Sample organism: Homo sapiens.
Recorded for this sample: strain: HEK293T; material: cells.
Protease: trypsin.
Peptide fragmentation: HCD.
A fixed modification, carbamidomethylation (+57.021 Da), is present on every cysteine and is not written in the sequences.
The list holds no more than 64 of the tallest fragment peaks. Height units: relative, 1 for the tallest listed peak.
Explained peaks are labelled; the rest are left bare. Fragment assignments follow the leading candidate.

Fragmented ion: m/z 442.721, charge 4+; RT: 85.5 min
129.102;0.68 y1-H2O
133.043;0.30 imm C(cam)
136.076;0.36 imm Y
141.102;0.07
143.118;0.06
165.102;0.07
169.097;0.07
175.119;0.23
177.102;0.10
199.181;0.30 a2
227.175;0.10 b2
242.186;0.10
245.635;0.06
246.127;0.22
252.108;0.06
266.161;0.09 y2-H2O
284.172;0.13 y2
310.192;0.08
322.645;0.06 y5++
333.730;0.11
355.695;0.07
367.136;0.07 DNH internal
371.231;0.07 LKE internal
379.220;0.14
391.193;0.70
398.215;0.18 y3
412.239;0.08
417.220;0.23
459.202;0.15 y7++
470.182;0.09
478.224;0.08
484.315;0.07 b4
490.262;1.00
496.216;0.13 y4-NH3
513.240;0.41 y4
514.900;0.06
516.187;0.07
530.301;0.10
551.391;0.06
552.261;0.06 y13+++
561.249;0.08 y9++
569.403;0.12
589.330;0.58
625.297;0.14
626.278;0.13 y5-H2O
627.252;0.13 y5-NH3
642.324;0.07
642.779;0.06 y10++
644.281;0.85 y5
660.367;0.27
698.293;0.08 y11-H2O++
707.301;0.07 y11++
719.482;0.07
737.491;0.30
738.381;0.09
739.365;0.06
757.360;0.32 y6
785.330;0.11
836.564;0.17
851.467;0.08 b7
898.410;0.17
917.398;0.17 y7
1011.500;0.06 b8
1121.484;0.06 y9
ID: LLKEYGFCIMDNHK - almost certain, 99%
PTMs: only the fixed ones
Chemical formula: C79H122N20O22S2
Share of listed intensity explained: 47%